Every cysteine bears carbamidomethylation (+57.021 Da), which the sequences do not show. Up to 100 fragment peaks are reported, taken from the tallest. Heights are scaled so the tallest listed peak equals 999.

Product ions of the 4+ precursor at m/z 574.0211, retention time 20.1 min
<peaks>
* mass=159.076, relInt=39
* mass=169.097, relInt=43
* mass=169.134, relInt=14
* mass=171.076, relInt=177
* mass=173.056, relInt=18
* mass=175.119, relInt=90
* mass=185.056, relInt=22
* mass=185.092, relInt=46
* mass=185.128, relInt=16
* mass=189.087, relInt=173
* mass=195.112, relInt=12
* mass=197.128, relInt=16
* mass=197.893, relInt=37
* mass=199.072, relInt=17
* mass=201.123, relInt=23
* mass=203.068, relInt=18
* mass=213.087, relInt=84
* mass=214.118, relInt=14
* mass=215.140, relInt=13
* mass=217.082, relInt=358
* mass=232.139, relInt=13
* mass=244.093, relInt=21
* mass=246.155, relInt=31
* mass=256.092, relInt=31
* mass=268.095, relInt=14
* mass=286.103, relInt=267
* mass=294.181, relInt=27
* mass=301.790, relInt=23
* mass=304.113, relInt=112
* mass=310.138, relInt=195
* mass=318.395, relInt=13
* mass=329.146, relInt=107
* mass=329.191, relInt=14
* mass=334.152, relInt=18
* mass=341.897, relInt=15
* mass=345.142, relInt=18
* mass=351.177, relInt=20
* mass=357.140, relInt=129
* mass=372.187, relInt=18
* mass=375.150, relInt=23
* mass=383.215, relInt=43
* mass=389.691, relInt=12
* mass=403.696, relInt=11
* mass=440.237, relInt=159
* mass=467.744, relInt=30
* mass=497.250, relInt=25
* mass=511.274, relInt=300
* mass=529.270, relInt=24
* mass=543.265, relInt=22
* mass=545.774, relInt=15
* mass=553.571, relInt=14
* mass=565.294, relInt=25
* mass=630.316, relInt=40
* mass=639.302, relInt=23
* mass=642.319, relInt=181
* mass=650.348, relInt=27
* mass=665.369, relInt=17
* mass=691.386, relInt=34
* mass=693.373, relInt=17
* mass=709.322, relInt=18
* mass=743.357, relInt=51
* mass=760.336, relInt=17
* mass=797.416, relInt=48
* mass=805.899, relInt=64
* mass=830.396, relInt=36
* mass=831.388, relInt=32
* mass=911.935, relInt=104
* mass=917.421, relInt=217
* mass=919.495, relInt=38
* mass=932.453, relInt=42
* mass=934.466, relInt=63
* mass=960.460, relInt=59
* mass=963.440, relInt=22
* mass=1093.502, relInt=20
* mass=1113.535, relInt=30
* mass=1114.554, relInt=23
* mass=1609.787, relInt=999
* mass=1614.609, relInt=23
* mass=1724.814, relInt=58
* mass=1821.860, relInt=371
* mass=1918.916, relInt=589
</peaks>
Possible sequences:
- TDSAPPDPNREPVSSTMAGHAR (confidence 99%)
Modifications: none | Chemical formula: C93H149N31O35S | Explained intensity: 76% | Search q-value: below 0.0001 | Protein: PH domain-containing protein (SMACR_04267, A0A8S8ZYF2) | Protein positions: 579-600 | Protein's organism: Sordaria macrospora
Labelled peaks: 175.119 = y1+, 246.155 = y2+, 383.215 = y3+, 440.237 = y4+, 511.274 = y5+, 642.319 = y6+, 743.357 = y7+, 372.187 = y7++, 830.396 = y8+, 917.421 = y9+, 1113.535 = y11+, 1609.787 = y15+, 1724.814 = y16+, 1821.860 = y17+, 1918.916 = y18+, 217.082 = b2+, 304.113 = b3+, 375.150 = b4+, 199.072 = b2-H2O+, 286.103 = b3-H2O+, 357.140 = b4-H2O+, 189.087 = a2+, 159.076 = int SA, 169.097 = int AP, 169.134 = int PV-CO, 185.056 = int DS-H2O, 185.092 = int PD-CO, 195.112 = int PP, 197.128 = int PV, 203.068 = int DS, 213.087 = int PD, 310.138 = int PPD, 497.250 = int PNRE, 709.322 = int PDPNRE

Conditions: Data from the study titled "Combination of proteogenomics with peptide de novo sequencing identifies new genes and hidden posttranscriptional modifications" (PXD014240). The specimen is from Sordaria macrospora. Sample conditions: strain: R19027 (wild type); genotype: wild type; genome: PRJNA391581; material: mycelium; time: 7 days; medium: BMM liquid medium; method: trypsin digestion, pH 8. The proteins underwent trypsin digestion.